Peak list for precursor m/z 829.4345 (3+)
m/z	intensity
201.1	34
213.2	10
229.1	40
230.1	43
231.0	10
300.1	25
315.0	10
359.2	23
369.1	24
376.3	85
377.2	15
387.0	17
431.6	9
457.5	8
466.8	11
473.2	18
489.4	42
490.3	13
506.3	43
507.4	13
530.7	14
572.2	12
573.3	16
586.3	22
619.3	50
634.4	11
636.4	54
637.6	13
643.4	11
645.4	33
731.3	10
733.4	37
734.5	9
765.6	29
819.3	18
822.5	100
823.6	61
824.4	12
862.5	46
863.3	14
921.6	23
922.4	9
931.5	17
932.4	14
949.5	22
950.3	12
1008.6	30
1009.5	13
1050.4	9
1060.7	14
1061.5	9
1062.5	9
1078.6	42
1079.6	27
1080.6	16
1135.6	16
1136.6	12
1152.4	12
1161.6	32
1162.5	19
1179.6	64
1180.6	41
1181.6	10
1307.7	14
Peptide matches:
* [+229.1629]-EFLNESETPMASVGEFLK[+229.1629] [very high]
Modifications: a TMT 6/10/11-plex tag on the N-terminus and a TMT 6/10/11-plex tag on K18
Molecular formula: C106[13C]8H178N22[15N]2O35S
Theoretical neutral mass: 2485.2816 Da
Matched intensity: 63%
Measured neutral mass: 2485.282 Da
Fragment matches:
201.1	34	?
213.2	10	?
229.1	40	?
230.1	43	?
231.0	10	?
300.1	25	?
315.0	10	?
359.2	23	b1
369.1	24	?
376.3	85	y1
377.2	15	y1 isotope
387.0	17	?
431.6	9	?
457.5	8	?
466.8	11	?
473.2	18	?
489.4	42	y2
490.3	13	y2 isotope
506.3	43	b2
507.4	13	b2 isotope
530.7	14	?
572.2	12	?
573.3	16	?
586.3	22	?
619.3	50	b3
634.4	11	?
636.4	54	y3
637.6	13	y3 isotope
643.4	11	?
645.4	33	?
731.3	10	?
733.4	37	b4
734.5	9	b4 isotope
765.6	29	y4
819.3	18	?
822.5	100	y5
823.6	61	y5 isotope
824.4	12	?
862.5	46	b5
863.3	14	b5 isotope
921.6	23	y6
922.4	9	y6 isotope
931.5	17	b6-H2O
932.4	14	?
949.5	22	b6
950.3	12	?
1008.6	30	y7
1009.5	13	y7 isotope
1050.4	9	?
1060.7	14	?
1061.5	9	?
1062.5	9	?
1078.6	42	b7
1079.6	27	?
1080.6	16	?
1135.6	16	?
1136.6	12	?
1152.4	12	?
1161.6	32	b8-H2O
1162.5	19	b8-H2O isotope
1179.6	64	b8
1180.6	41	b8 isotope
1181.6	10	?
1307.7	14	y10

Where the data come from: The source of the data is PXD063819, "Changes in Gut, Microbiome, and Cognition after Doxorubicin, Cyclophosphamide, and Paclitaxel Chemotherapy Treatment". Taxon: Mus musculus. Protein digestion was performed with trypsin. MS used: Orbitrap Eclipse. MS2 resolution: low (0.5 m/z tolerance).